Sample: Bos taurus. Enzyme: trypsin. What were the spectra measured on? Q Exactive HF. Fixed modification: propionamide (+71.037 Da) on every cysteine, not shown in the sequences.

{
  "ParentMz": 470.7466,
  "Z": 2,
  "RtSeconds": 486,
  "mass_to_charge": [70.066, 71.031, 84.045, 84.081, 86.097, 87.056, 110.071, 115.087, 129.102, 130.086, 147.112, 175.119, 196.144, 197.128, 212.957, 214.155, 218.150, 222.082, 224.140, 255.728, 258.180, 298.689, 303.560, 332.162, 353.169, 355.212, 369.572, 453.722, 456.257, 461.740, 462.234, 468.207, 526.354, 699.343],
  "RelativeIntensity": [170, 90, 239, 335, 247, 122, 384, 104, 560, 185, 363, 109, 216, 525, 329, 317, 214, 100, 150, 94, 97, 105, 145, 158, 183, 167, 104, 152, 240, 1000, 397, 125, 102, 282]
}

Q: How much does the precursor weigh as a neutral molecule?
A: It comes to 939.479 Da, via (m/z − 1.00728) × 2.

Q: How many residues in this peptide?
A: Its length is 8 residues.

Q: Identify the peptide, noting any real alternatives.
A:
  QLNETHAK, 0.99

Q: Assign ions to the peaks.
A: immonium E-H2O at 84.045, immonium K-NH3 at 84.081, immonium L/I at 86.097, immonium N at 87.056, immonium H at 110.071, y1-H2O at 129.102, y1-NH3 at 130.086, y1 at 147.112, a2 at 214.155, y2 at 218.150, b2-H2O at 224.140, b6-H2O²⁺ at 353.169, y3 at 355.212, y4 at 456.257, precursor-H2O²⁺ at 461.740, precursor-NH3²⁺ at 462.234, b4-NH3 at 468.207, y6 at 699.343

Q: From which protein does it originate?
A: Kinectin 1 (KTN1, A0AAA9SFW6), residues 1261 to 1268.

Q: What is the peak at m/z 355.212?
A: What appears at m/z 355.212 is y3, namely the last 3 residues (HAK), charge 1+.

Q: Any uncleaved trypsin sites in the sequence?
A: The peptide contains none.

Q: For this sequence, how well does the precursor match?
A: Since the calculated m/z is 470.7460, the error works out to +1.3 ppm.